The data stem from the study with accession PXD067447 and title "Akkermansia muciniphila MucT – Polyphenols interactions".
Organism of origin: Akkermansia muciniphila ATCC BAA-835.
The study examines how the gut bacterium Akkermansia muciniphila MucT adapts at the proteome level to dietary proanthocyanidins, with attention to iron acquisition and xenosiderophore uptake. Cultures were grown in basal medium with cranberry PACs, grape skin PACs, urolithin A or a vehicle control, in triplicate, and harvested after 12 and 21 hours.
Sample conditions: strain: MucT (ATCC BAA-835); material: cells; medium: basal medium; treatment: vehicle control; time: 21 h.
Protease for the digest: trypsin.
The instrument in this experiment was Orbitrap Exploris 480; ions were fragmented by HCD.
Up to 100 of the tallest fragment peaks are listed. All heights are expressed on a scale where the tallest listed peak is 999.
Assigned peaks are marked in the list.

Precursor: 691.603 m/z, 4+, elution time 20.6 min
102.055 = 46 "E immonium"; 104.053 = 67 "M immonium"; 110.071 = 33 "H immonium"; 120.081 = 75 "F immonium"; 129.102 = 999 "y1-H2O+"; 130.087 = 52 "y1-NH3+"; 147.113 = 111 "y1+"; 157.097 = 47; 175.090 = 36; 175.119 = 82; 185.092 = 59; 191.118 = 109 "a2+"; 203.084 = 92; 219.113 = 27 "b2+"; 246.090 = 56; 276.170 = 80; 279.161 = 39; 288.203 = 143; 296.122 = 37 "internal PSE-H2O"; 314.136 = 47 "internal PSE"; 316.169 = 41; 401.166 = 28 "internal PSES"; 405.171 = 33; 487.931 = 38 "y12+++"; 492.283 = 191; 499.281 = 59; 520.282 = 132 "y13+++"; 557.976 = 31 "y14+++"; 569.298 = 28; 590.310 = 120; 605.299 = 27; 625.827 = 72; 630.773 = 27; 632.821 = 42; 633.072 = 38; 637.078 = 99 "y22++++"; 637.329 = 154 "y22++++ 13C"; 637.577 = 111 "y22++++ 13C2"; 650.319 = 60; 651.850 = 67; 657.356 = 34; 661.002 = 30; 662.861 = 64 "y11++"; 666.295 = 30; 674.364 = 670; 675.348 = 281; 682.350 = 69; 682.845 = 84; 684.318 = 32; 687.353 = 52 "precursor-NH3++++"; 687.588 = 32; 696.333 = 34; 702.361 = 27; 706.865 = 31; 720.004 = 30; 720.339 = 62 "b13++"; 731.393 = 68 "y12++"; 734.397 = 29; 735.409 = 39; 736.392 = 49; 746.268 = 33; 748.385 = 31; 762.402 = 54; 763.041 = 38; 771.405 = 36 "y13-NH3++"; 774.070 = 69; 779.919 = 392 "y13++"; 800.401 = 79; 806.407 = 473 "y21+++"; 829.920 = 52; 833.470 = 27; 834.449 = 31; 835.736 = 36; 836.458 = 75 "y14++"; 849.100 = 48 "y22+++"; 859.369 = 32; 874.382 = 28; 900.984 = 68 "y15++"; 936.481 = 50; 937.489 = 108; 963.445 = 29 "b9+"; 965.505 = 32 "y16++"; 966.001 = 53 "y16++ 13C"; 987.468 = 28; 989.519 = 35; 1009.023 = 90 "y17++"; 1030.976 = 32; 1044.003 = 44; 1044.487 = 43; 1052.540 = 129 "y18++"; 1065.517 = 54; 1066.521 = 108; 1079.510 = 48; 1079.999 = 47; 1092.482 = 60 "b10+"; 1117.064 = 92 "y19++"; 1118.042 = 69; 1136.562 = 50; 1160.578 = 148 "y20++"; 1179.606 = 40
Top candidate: AFKPSESSEELPHAERQHMLQAIK
Conf.: 0.99
Other possibilities: none close
Modified residues: none
Molecular formula: C120H191N35O38S
Calculated monoisotopic mass: 2762.3810 Da
Protein: TPR repeat-containing protein (Amuc_1776, B2UMN8)
Species: Akkermansia muciniphila